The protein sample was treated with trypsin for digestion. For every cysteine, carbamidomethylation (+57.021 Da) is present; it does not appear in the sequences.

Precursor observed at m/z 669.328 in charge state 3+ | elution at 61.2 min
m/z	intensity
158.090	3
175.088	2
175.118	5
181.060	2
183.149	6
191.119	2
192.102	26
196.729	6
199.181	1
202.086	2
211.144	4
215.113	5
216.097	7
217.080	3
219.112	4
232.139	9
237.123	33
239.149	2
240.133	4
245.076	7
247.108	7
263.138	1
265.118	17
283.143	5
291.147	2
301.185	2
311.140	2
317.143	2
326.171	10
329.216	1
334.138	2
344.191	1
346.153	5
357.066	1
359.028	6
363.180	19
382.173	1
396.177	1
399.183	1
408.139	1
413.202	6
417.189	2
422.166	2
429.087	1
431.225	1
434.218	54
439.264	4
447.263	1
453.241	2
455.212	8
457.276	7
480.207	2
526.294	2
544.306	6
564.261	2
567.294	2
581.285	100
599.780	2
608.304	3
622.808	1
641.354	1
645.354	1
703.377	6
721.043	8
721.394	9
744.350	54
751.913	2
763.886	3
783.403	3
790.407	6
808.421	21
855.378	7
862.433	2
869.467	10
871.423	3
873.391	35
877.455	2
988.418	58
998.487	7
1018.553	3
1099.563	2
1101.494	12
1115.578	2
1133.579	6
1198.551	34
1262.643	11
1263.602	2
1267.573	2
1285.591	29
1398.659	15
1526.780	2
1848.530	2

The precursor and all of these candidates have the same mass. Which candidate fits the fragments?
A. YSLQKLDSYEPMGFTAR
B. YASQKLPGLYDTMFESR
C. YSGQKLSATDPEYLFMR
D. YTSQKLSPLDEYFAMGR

Candidate D, YTSQKLSPLDEYFAMGR.

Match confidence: 99%
Interpreted peaks:
- 158.090: y1-NH3
- 175.118: y1
- 183.149: int. PL-CO
- 191.119: int. FA-CO
- 211.144: int. PL
- 215.113: y2-NH3
- 216.097: int. SQ
- 217.080: int. DE-CO
- 219.112: int. FA
- 232.139: y2
- 237.123: a2
- 245.076: int. DE
- 247.108: b2-H2O
- 265.118: b2
- 283.143: int. YF-CO
- 291.147: y5^2+
- 311.140: int. YF
- 317.143: int. TSQ
- 326.171: int. PLD
- 329.216: int. KLS
- 334.138: b3-H2O
- 344.191: int. SQK
- 346.153: y3-NH3
- 363.180: y3
- 382.173: int. YFA
- 408.139: int. DEY
- 413.202: int. SPLD
- 417.189: y4-NH3
- 434.218: y4
- 453.241: b8^2+
- 455.212: int. PLDE
- 457.276: int. SQKL
- 480.207: b4
- 564.261: y5-NH3
- 567.294: b10^2+
- 581.285: y5
- 599.780: y10^2+
- 608.304: b5
- 622.808: b11-H2O^2+
- 703.377: b6-H2O
- 721.394: b6
- 744.350: y6
- 763.886: y13^2+
- 790.407: b7-H2O
- 808.421: b7
- 855.378: y7-H2O
- 862.433: y15-H2O^2+
- 871.423: y15^2+
- 873.391: y7
- 988.418: y8
- 1018.553: b9
- 1101.494: y9
- 1115.578: b10-H2O
- 1133.579: b10
- 1198.551: y10
- 1262.643: b11
- 1267.573: y11-H2O
- 1285.591: y11
- 1398.659: y12
- 1526.780: y13